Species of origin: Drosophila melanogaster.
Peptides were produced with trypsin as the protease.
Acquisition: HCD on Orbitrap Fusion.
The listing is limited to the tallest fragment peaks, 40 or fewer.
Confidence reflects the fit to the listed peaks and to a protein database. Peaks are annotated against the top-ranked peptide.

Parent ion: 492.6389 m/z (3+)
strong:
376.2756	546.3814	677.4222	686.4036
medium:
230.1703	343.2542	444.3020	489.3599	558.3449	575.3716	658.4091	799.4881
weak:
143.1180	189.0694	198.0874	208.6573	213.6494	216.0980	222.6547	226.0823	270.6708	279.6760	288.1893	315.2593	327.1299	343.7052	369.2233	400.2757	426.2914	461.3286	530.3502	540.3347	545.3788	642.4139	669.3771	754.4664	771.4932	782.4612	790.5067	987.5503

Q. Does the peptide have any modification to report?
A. Yes, report a TMT 6/10/11-plex tag on the N-terminus and a TMT 6/10/11-plex tag on K9.

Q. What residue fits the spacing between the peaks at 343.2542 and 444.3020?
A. Difference 101.0478, in line with threonine (T) (residue mass 101.0477).

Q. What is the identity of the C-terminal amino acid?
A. Lysine, i.e. K.

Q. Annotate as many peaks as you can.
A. 189.0694 = internal-MG, 198.0874 = internal-TN-H2O, 216.0980 = internal-TN, 230.1703 = whole tag, 315.2593 = a1, 343.2542 = b1, 376.2756 = y1, 426.2914 = b2-H2O, 444.3020 = b2, 489.3599 = y2, 530.3502 = a3, 540.3347 = b3-H2O, 546.3814 = y3, 558.3449 = b3, 658.4091 = a4, 669.3771 = b4-NH3, 677.4222 = y4, 686.4036 = b4, 771.4932 = a5, 782.4612 = b5-NH3, 790.5067 = y5, 799.4881 = b5, 987.5503 = b7

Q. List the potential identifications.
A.
* [+229.1629]-ITNQLMGLK[+229.1629]: secure, 99%

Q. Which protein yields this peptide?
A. 26S proteasome non-ATPase regulatory subunit 7 (Rpn8, P26270), residues 194 to 202.